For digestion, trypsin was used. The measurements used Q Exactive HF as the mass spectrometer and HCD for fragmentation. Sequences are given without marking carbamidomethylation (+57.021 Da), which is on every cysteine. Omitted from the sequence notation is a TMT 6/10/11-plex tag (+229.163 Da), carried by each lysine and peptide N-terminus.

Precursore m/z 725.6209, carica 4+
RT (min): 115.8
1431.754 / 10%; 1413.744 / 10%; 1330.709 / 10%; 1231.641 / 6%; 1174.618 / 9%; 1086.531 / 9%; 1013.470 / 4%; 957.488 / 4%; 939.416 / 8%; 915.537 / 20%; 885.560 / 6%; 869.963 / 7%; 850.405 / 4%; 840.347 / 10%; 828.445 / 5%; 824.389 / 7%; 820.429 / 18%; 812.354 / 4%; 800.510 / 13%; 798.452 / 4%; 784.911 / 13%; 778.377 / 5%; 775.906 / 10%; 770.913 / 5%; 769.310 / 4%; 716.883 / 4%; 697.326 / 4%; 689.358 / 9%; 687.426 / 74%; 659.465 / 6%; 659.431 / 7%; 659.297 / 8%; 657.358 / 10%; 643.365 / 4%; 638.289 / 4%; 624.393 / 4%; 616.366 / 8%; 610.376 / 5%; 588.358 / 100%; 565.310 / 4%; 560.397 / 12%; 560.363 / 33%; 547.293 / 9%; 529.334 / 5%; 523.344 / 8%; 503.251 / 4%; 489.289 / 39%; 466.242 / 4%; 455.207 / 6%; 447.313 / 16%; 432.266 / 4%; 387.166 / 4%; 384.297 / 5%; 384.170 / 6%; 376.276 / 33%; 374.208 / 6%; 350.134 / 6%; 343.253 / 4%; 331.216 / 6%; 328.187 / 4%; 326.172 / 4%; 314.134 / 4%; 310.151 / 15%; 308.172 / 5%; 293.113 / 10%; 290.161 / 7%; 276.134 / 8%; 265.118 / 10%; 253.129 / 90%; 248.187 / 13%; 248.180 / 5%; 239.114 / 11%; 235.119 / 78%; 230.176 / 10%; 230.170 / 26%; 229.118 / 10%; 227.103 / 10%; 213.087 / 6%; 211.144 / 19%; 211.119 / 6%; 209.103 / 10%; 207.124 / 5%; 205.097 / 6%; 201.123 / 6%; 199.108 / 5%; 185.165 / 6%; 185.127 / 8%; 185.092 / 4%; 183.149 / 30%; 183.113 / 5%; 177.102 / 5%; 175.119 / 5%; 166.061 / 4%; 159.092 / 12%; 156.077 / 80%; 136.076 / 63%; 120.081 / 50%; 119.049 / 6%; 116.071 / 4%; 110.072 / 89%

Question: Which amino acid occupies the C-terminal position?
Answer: That is histidine (H).

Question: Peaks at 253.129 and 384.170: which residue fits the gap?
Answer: With a residue mass of 131.040, methionine (M) matches the gap of 131.041.

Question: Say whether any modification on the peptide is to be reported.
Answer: No.

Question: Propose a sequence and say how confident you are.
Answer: TTGVVLDSGDGVTHAVPIYEGFAMPH
Conf.: confident

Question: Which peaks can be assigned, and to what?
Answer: 110.072 H immonium, 120.081 F immonium, 136.076 Y immonium, 156.077 y1+, 177.102 int(GF-CO), 183.113 int(VT-H2O), 183.149 int(PI-CO), 201.123 int(VT), 205.097 int(GF), 209.103 int(HA), 211.119 int(TH-CO), 211.144 int(PI), 229.118 int(LD), 230.170 cleaved tag, 235.119 y2-H2O+, 239.114 int(TH), 253.129 y2+, 265.118 int(YE-CO), 276.134 int(GFA), 293.113 int(YE), 308.172 int(HAV), 310.151 int(THA), 328.187 int(VLD), 331.216 b1+, 350.134 int(YEG), 374.208 int(PIY), 384.170 y3+, 432.266 b2+, 455.207 y4+, 489.289 b3+, 503.251 int(PIYE), 560.363 a4+, 588.358 b4+, 659.297 y6+, 659.431 a5+, 687.426 b5+, 775.906 b14-H2O++, 784.911 b14++, 800.510 b6+, 820.429 b15++, 869.963 b16++, 915.537 b7+, 1174.618 b10+, 1231.641 b11+, 1330.709 b12+, 1413.744 b13-H2O+, 1431.754 b13+

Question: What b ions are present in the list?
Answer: b1, b2, b3, b4, b5, b6, b7, b10, b11, b12, b13, b14, b15 and b16.

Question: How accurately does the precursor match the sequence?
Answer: Calculation gives m/z 725.6179, hence an error of +4.1 ppm.

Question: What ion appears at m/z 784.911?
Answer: The signal at m/z 784.911 is annotated b14++: the first 14 residues (TTGVVLDSGDGVTH), charge 2+.